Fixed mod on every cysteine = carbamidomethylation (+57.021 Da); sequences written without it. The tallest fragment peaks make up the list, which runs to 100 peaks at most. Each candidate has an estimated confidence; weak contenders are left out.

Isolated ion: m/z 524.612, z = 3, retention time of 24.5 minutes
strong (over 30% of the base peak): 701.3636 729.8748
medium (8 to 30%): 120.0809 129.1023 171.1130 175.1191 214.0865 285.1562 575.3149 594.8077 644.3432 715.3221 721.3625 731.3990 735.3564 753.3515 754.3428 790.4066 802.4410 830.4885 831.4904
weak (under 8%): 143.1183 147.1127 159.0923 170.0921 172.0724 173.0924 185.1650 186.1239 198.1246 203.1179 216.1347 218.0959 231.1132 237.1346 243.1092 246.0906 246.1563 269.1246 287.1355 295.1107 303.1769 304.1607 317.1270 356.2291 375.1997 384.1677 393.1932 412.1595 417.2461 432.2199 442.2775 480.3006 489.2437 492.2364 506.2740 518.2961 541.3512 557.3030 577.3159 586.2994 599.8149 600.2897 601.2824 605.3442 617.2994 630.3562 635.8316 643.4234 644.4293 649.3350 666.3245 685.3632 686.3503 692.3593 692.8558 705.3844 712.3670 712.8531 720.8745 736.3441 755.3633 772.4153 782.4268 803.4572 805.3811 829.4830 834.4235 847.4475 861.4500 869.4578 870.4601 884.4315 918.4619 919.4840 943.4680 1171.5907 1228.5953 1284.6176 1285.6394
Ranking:
#1 LGNVNRGASQGTIER 99%
Modifications: none | Matched intensity: 49% | Observed mass: 1570.814 Da | Residues the ladder does not order: N5-R6
Explained peaks:
y14^2: 729.8748
y13^2: 701.3636
y5: 575.3149
y11^2: 594.8077
y14-NH3^2: 721.3625
y12^2: 644.3432
y1: 175.1191
b2: 171.1130
y7: 790.4066
b3: 285.1562
y14-H2O^2: 720.8745
y4: 518.2961
b8: 782.4268
y3: 417.2461
y13-NH3^2: 692.8558
y11-NH3^2: 586.2994
y6-NH3: 686.3503
y9: 918.4619
a2: 143.1183
y13-H2O^2: 692.3593
y2: 304.1607
internal GN: 172.0724
y12-NH3^2: 635.8316
b9: 869.4578
y5-H2O: 557.3030
y2-NH3: 287.1355
y8: 861.4500
y11-NH3: 1171.5907
y6-H2O: 685.3632

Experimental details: The sample material stems from Homo sapiens. Conditions of this sample: strain: U2OS; treatment: untreated; time: 0 h; extract: His10-SUMO-2 conjugate purification (denaturing). Digested with trypsin. Fragmentation | HCD.